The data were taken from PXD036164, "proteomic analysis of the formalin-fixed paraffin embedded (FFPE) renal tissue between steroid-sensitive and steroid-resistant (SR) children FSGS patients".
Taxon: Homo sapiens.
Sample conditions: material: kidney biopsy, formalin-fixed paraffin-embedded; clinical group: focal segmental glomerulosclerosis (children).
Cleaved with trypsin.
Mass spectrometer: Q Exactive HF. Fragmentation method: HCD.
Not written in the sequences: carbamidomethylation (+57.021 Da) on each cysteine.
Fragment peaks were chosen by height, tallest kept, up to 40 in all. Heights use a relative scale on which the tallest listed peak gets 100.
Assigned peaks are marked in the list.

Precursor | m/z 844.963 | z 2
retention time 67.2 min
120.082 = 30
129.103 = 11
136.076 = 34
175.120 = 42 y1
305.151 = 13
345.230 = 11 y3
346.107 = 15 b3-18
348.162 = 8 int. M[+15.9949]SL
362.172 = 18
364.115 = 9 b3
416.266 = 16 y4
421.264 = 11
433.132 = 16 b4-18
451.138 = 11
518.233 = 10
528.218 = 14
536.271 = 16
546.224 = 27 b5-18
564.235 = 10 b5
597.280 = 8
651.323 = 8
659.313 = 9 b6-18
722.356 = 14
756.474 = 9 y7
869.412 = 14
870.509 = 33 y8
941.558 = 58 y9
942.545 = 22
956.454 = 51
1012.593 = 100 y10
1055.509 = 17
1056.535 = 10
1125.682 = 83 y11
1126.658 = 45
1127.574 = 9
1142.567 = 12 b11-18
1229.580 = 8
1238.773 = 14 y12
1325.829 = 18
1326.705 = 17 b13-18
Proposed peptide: N[+0.9840]TM[+15.9949]SLLAANNLLAGLR (0.98)
Modified residues: deamidation on N1 and oxidation on M3; Molecular formula: C71H125N21O24S; Backbone bonds with an ion: 10 of 15; Taxon: Homo sapiens